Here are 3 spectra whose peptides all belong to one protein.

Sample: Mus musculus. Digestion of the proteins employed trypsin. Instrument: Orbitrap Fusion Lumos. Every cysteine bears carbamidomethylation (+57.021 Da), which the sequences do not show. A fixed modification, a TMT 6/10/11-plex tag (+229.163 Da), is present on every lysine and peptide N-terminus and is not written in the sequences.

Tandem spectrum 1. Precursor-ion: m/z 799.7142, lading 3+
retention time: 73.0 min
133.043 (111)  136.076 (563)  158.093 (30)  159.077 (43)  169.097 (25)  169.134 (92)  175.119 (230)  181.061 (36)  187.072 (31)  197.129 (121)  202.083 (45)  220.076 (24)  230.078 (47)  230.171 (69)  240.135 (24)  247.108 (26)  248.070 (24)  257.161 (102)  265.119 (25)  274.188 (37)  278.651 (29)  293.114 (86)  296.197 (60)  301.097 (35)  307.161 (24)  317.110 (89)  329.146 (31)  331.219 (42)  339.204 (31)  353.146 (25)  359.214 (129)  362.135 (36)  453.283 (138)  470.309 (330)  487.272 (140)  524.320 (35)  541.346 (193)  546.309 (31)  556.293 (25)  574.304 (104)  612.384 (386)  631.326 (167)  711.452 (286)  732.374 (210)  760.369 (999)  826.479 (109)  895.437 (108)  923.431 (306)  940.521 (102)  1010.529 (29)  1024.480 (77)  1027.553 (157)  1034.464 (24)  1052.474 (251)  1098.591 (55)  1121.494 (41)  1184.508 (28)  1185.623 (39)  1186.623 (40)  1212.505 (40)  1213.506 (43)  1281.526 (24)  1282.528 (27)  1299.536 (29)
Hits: {"EQSGEYECSASNDVAAPVVR": 0.99}
Ions assigned:
y1 175.119
y2 274.188
y4 470.309
y5 541.346
y6 612.384
y7 711.452
y8 826.479
y9 940.521
y10 1027.553
y11 1098.591
y12 1185.623
b1 359.214
b2 487.272
b3 574.304
b4 631.326
b5 760.369
b6 923.431
b7 1052.474
b8 1212.505
b9 1299.536
y1-NH3 158.093
y2-NH3 257.161
y4-NH3 453.283
y5-NH3 524.320
y10-NH3 1010.529
b3-H2O 556.293
b7-H2O 1034.464
b9-H2O 1281.526
a1 331.219
a3 546.309
a5 732.374
a6 895.437
a7 1024.480
a8 1184.508
int. SA 159.077
int. AP 169.097
int. PV-CO 169.134
int. GE 187.072
int. PV 197.129
int. SN 202.083
int. CS-CO 220.076
int. ND 230.078
int. AAP 240.135
int. CS 248.070
int. EY-CO 265.119
int. EY 293.114
int. PVV 296.197
int. SND 317.110
int. NDV 329.146
int. VAAP 339.204
Imm-C(cam) 133.043
Imm-Y 136.076
whole tag 230.171
y12+i 1186.623
b8+i 1213.506
b9-H2O+i 1282.528

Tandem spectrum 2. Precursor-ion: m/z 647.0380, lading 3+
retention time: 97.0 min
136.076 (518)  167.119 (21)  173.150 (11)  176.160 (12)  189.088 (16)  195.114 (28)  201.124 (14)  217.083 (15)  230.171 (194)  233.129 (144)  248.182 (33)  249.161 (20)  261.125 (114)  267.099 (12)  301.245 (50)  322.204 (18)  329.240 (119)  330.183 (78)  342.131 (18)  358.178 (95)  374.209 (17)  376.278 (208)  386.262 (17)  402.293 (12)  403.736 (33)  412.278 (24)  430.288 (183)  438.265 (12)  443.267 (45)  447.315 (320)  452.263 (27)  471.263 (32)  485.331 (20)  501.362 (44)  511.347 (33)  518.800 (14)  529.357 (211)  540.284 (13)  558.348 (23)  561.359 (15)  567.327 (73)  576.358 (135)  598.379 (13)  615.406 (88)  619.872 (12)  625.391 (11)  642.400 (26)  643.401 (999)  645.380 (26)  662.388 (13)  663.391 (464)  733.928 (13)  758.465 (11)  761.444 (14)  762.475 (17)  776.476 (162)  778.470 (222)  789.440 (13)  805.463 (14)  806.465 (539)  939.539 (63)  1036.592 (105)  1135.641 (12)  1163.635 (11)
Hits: {"VTVNYPPYISEAK": 0.99}
Ions assigned:
y1 376.278
y2 447.315
y3 576.358
y4 663.391
y5 776.476
y6 939.539
y7 1036.592
y7²⁺ 518.800
y8²⁺ 567.327
b1 329.240
b2 430.288
b3 529.357
b4 643.401
b5 806.465
b8 1163.635
y3-H2O 558.348
y4-H2O 645.380
y5-H2O 758.465
b2-H2O 412.278
b3-H2O 511.347
b4-H2O 625.391
b5-NH3 789.440
a1 301.245
a2 402.293
a3 501.362
a4 615.406
a5 778.470
a8 1135.641
int. PP-CO 167.119
int. SE-CO 189.088
int. PP 195.114
int. TV 201.124
int. SE 217.083
int. YP-CO 233.129
int. YP 261.125
int. YPP 358.178
int. PYI 374.209
int. PPYI 471.263
Imm-Y 136.076
whole tag 230.171

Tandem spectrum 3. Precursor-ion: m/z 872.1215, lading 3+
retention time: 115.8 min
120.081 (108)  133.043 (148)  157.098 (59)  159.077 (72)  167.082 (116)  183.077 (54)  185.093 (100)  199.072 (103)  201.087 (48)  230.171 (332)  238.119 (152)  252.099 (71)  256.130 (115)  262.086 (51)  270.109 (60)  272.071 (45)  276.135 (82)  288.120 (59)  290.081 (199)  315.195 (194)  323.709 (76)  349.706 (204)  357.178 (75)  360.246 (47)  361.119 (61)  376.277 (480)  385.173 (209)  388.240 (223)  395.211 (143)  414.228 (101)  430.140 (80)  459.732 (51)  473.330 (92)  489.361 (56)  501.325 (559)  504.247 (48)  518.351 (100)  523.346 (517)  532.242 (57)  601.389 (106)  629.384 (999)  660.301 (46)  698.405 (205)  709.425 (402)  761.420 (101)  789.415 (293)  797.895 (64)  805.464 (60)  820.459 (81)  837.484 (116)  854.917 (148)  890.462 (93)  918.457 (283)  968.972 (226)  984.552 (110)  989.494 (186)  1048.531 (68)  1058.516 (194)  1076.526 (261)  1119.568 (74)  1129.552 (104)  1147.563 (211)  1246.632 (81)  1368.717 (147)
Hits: {"GTLQCEASAVPSAEFQWFK": 0.99}
Ions assigned:
y1 376.277
y2 523.346
y3 709.425
y4 837.484
y5 984.552
y9 1368.717
b2 388.240
b3 501.325
b4 629.384
b5 789.415
b6 918.457
b7 989.494
b8 1076.526
b9 1147.563
b10 1246.632
y4-NH3 820.459
b8-H2O 1058.516
b9-H2O 1129.552
a2 360.246
a3 473.330
a4 601.389
a5 761.420
a6 890.462
a8 1048.531
a9 1119.568
int. PS-CO 157.098
int. AS 159.077
int. PS-H2O 167.082
int. EA-H2O 183.077
int. PS 185.093
int. EA 201.087
int. PSA-H2O 238.119
int. PSA 256.130
int. CE-CO 262.086
int. EAS-H2O 270.109
int. CE-H2O 272.071
int. FQ 276.135
int. EAS 288.120
int. CE 290.081
int. CEA 361.119
int. PSAE 385.173
int. PSAEF 532.242
int. PSAEFQ 660.301
Imm-F 120.081
Imm-C(cam) 133.043
whole tag 230.171

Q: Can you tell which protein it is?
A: Neurotrimin (Ntm, Q99PJ0).

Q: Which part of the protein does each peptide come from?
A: EQSGEYECSASNDVAAPVVR (194-213), VTVNYPPYISEAK (217-229), GTLQCEASAVPSAEFQWFK (239-257).

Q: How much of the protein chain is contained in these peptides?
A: The peptides cover 52 of the 344 residues, i.e. 15%.